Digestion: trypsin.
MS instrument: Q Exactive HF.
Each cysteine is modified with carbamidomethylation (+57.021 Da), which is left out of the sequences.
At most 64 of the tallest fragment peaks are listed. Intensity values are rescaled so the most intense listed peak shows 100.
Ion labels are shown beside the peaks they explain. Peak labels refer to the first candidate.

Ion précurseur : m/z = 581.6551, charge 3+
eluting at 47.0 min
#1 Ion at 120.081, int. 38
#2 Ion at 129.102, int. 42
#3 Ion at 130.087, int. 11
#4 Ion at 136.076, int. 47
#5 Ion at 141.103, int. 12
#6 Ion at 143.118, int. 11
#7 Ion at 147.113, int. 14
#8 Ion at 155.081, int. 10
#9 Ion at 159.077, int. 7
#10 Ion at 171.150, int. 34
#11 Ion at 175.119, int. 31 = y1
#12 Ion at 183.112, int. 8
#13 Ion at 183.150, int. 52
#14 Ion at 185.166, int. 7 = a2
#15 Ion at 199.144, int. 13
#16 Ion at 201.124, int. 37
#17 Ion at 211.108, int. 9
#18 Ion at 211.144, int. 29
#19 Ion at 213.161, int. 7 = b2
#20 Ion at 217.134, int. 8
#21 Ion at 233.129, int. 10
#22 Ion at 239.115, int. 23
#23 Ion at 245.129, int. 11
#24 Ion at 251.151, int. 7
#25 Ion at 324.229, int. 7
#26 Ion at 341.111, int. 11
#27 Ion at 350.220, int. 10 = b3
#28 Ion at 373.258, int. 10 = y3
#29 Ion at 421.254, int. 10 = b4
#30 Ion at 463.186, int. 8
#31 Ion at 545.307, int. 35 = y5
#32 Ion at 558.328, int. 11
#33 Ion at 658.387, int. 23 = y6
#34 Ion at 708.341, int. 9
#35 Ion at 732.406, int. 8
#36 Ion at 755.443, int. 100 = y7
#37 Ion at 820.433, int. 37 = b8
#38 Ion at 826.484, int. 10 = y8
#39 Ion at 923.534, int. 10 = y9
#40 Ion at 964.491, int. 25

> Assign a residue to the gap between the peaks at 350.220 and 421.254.
For a gap of 71.034, the match is alanine (A), with residue mass 71.037.

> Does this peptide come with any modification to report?
Modifications to report: none.

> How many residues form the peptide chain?
Residue count: 17.

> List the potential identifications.
VLHAVDQGPAPLGDVVR
Reliability: near certain, 99%

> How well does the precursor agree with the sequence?
The calculated m/z is 581.6564, so the error is -2.3 ppm.

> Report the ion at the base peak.
m/z 755.443 corresponds to y7, i.e. the last 7 residues (PLGDVVR), charge 1+.